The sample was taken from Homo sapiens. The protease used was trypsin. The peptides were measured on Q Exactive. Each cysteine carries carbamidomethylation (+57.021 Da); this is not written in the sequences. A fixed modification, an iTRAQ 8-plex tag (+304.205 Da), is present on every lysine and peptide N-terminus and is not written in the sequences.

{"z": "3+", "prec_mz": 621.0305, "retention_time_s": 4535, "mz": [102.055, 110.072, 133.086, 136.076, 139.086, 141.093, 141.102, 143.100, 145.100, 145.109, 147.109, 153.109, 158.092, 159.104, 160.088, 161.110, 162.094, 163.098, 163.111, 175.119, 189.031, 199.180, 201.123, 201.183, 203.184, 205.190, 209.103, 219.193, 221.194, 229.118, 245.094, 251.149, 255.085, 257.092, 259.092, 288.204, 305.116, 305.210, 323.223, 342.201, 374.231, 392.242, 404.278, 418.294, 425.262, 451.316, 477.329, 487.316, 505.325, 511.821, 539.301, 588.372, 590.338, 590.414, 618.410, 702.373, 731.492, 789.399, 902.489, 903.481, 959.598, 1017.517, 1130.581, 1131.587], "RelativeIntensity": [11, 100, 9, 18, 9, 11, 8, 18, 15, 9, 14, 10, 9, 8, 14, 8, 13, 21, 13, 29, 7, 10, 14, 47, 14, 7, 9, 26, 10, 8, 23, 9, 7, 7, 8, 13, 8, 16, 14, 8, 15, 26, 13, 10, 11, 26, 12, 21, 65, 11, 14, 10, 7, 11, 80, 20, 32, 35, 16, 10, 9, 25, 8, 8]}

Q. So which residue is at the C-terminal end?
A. Arginine (R).

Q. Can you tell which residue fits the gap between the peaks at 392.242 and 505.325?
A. With a residue mass of 113.084, leucine or isoleucine (L/I) matches the gap of 113.083.

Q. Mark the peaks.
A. y1 = 175.119, y2 = 288.204, y3 = 425.262, y4 = 539.301, y5 = 702.373, y6 = 789.399, y7 = 902.489, y8 = 1017.517, y9 = 1130.581, b1 = 392.242, b2 = 505.325, b3 = 618.410, b4 = 731.492, b6 = 959.598, y1-NH3 = 158.092, b2-H2O = 487.316, a2 = 477.329, a3 = 590.414, LS internal = 201.123, LD internal = 229.118, HL internal = 251.149, LLD internal = 342.201, immonium H = 110.072, immonium Y = 136.076, tag ion = 305.210, y9 iso1 = 1131.587

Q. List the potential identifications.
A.
* SLILLDLSYNHLR: 0.99